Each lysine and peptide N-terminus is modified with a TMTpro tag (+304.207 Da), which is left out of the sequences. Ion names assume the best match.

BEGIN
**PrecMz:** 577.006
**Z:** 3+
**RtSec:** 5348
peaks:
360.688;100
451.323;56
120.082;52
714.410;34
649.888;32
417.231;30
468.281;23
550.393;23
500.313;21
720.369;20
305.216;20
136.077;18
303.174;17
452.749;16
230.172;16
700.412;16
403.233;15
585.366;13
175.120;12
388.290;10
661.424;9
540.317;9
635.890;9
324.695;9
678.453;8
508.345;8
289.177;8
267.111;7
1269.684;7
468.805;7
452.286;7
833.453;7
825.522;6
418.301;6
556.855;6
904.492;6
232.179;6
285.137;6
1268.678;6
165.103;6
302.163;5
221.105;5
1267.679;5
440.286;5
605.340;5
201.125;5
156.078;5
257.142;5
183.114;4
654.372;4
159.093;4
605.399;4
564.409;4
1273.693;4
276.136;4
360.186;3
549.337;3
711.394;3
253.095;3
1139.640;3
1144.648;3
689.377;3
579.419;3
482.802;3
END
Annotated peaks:
- 120.082: imm(F)
- 136.077: imm(Y)
- 253.095: internal HD
- 276.136: internal FQ
- 303.174: b2(2+)
- 305.216: cleaved tag
- 360.688: b3(2+)
- 417.231: b4(2+)
- 440.286: a1
- 451.323: y1
- 452.749: b5(2+)
- 468.281: b1
- 550.393: y2
- 605.340: b2
- 661.424: y3-17
- 678.453: y3
- 720.369: b3
- 825.522: y4
- 833.453: b4
- 904.492: b5
Proposed sequence: YHDLAFQVK [firm, 99%]
Elemental formula: C69[13C]14H127N15[15N]4O20
Calculated monoisotopic mass: 1727.9856 Da
Cleavages seen: 8 of 8
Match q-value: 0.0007
Protein match: Protein capicua homolog (Cic, Q924A2)
Residues: 1156-1164
Protein's organism: Mus musculus

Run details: Biological source: Mus musculus. Sample details: run type: fraction series; material: hippocampus; fraction: 8. The peptides result from digestion with trypsin. The spectra come from Orbitrap Exploris 480, and fragmentation was by HCD.